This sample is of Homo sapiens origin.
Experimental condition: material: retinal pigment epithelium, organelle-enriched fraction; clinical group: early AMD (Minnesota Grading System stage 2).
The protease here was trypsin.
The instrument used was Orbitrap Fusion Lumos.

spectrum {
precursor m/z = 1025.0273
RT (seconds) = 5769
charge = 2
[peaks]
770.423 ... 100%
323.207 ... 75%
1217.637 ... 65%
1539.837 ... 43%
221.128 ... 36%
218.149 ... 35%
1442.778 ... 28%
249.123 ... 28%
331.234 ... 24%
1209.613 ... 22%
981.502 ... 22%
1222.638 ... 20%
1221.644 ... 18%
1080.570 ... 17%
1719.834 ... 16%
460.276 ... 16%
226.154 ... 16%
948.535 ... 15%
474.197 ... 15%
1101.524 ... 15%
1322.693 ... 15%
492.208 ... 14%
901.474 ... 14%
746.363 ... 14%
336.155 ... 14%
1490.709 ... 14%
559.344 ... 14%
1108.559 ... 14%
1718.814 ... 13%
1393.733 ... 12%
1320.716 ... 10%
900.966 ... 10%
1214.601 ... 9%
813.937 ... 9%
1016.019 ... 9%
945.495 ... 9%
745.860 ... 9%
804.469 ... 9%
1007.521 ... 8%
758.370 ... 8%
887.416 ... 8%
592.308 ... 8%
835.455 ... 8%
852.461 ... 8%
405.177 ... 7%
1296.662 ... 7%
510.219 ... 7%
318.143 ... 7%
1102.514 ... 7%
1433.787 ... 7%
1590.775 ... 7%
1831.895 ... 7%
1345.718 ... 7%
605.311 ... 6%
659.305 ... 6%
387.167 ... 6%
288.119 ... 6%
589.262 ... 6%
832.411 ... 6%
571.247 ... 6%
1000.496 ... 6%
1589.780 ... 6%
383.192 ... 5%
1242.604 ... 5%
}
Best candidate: TFSSSPPKPGDIFEVELAK
Assignment confidence: 99%
PTMs: none | Elemental formula: C94H145N21O30 | Calculated monoisotopic mass: 2048.0466 Da | Explained intensity: 72% | Backbone bonds with an ion: 13 of 18 | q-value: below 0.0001 | From protein: Tyrosine-protein phosphatase non-receptor type 13 (PTPN13, Q12923) | Residues: 1355-1373 | Taxon: Homo sapiens | Precursor neutral mass: 2048.040 Da
Annotated peaks: y2 at 218.15, a2 at 221.13, internal-PK at 226.15, b2 at 249.12, b3-H2O at 318.14, internal-PPK at 323.21, y3 at 331.23, b3 at 336.16, internal-PGDI at 383.19, b4-H2O at 405.18, y4 at 460.28, b5-H2O at 492.21, b5 at 510.22, y5 at 559.34, b6-H2O at 589.26, internal-PPKPGD at 592.31, internal-PGDIFE at 659.31, b14^2 at 745.86, b14^2 M+1 at 746.36, y14^2 at 770.42, y15^2 at 813.94, b8 at 832.41, y7 at 835.46, y17^2 at 900.97, y17^2 M+1 at 901.47, y8 at 948.54, parent-H2O^2 at 1016.02, b11 at 1101.52, b12 at 1214.60, y11 at 1217.64, y12 at 1345.72, y13 at 1442.78, b14 at 1490.71, y14 at 1539.84, b15 at 1589.78, b15 M+1 at 1590.78, b16 at 1718.81, b17 at 1831.90
Likely also present: SLGETQLVLYGDVEELKR [z=2] - y8 at 945.50, y9 at 1108.56, y10 at 1221.64, y11 at 1320.72, y12 at 1433.79